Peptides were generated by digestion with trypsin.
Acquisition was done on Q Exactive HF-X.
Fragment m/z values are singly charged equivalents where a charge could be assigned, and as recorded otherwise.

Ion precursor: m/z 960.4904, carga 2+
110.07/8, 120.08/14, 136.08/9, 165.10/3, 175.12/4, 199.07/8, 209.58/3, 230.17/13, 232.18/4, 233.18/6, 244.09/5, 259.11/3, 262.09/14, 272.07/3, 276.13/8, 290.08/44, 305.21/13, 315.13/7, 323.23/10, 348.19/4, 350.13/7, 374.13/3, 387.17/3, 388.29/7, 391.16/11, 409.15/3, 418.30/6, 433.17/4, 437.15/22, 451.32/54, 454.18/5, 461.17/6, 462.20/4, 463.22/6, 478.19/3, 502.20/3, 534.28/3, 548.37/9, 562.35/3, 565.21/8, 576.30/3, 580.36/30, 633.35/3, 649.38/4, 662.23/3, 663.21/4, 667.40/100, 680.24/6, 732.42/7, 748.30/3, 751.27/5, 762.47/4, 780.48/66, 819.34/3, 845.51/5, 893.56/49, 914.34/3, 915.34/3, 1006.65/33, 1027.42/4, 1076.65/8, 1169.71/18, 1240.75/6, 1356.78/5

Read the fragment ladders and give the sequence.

The uncharged mass of the precursor at m/z 960.4904 (2+) is 1918.966 Da.

Stepping through the y ions from the C-terminus, beginning from water plus a proton (19.018):
y1 451.32: +432.30 = K(+304.21)
y2 580.36: +129.04 = E
y3 667.40: +87.04 = S
y4 780.48: +113.08 = L/I
y5 893.56: +113.08 = L/I
y6 1006.65: +113.09 = L/I
y7 1169.71: +163.06 = Y
y8 1240.75: +71.04 = A
Beyond the last y ion, up to the whole peptide (MH+): 679.22 = an unresolved gap

Series: b; read from: N-terminus; start: a proton (1.007):
b2 290.08: +289.07 = possibly C(+57.02) + E (order not shown)
b3 437.15: +147.07 = F
b4 565.21: +128.06 = Q
b5 680.24: +115.03 = D
b6 751.27: +71.03 = A
b7 914.34: +163.07 = Y
b8 1027.42: +113.08 = L/I

From these steps alone: {289.07}FQDAYLLLSEK(+304.21). L is written for L/I.

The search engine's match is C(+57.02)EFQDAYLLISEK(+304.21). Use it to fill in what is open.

289.07: C(+57.02)E, 289.073 by calculation
The whole peptide comes to 1918.967 Da, against 1918.966 measured.

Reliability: high, 99%
Matched peaks: 120.08 [imm F], 136.08 [imm Y], 244.09 [internal QD], 262.09 [a(2)], 272.07 [b(2)-H2O], 276.13 [internal FQ], 290.08 [b(2)], 305.21 [intact tag], 315.13 [internal QDA], 348.19 [internal AYL], 350.13 [internal DAY], 391.16 [internal FQD], 409.15 [a(3)], 437.15 [b(3)], 451.32 [y(1)], 462.20 [internal FQDA], 463.22 [internal DAYL], 478.19 [internal QDAY], 562.35 [y(2)-H2O], 565.21 [b(4)], 580.36 [y(2)], 649.38 [y(3)-H2O], 662.23 [b(5)-H2O], 663.21 [b(5)-NH3], 667.40 [y(3)], 680.24 [b(5)], 751.27 [b(6)], 762.47 [y(4)-H2O], 780.48 [y(4)], 893.56 [y(5)], 914.34 [b(7)], 915.34 [b(7) iso1], 1006.65 [y(6)], 1027.42 [b(8)], 1169.71 [y(7)], 1240.75 [y(8)]